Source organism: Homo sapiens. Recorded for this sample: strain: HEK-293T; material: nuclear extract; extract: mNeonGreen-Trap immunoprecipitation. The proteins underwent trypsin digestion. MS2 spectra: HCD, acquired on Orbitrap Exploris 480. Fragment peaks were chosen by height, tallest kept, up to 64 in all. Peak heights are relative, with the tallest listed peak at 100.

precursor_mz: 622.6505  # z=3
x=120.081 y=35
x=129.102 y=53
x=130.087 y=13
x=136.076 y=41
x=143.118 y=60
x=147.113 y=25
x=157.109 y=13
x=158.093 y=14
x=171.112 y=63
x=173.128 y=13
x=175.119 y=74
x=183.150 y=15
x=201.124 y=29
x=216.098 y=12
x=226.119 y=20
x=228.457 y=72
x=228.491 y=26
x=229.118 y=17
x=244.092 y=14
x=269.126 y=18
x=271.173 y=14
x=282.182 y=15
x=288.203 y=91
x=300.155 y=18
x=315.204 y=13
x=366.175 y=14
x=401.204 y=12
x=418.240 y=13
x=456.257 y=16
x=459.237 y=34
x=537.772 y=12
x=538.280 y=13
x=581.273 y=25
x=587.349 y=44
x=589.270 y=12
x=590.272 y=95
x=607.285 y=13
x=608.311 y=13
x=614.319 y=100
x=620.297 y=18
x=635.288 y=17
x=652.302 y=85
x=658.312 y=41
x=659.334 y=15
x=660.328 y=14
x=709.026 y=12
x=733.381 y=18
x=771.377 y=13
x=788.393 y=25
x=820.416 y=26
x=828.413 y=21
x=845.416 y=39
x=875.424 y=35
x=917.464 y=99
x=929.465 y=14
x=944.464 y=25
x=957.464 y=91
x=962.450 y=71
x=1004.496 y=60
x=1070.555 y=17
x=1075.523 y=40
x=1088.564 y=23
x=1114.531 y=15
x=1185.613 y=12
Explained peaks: y1 +R = 175.119, y3 +KD = 418.240, y5 +SD = 620.297, y6 +L = 733.381, y7 +S = 820.416, y8 +P = 917.464, y8++ = 459.237, y9 +S = 1004.496, b3 +APG = 226.119, b8 = 652.302, y1-H2O = 157.109, y1-NH3 = 158.093, b5-H2O = 366.175, b10-NH3 = 845.416, internal-GAS = 216.098, internal-PGN = 269.126
Best match: APGASPGNPLSPSLSDKDR, 99%
Modifications: none
Precursor error: +0.9 ppm
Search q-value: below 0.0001
Protein: Retinoic acid-induced protein 1 (RAI1, Q7Z5J4)
Organism: Homo sapiens
Neutral mass: 1864.930 Da
Likely also present: RGLESDVAELR, 2+, precursor 622.83. Ions: y2 = 288.203, b4 = 456.257, y5 = 587.349, b6 = 658.312, b8 = 828.413, b9 = 957.464